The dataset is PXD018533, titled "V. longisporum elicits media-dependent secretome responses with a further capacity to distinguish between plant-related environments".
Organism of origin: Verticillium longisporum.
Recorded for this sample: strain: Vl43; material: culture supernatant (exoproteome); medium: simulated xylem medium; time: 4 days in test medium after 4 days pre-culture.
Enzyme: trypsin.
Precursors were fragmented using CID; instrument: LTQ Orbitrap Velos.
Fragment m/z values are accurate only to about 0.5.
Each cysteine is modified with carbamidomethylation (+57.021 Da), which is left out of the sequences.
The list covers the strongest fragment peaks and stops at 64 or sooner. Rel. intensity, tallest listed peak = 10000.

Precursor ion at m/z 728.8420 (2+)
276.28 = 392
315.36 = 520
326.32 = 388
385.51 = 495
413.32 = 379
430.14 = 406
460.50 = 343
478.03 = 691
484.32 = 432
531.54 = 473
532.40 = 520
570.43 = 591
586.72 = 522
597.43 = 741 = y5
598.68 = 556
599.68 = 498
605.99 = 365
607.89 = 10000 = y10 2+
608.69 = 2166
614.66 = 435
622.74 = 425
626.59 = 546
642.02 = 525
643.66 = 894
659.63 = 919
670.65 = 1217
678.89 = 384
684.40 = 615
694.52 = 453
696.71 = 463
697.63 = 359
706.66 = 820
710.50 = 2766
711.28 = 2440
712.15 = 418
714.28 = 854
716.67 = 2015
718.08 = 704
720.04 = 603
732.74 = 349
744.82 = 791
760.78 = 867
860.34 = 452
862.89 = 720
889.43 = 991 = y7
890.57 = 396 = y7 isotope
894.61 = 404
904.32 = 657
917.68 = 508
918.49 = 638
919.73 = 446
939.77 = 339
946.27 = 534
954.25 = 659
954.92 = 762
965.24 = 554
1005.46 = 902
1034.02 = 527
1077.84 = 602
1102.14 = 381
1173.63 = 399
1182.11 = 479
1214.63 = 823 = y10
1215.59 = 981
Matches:
1. LEPLDEYFAM(ox)GR (90%)
Precursor error: -0.7 ppm; Intensity explained: 24%; Bond coverage: 3 of 11; Order taken from the database: L1-E2, P3-D5, E6-Y7, F8-R12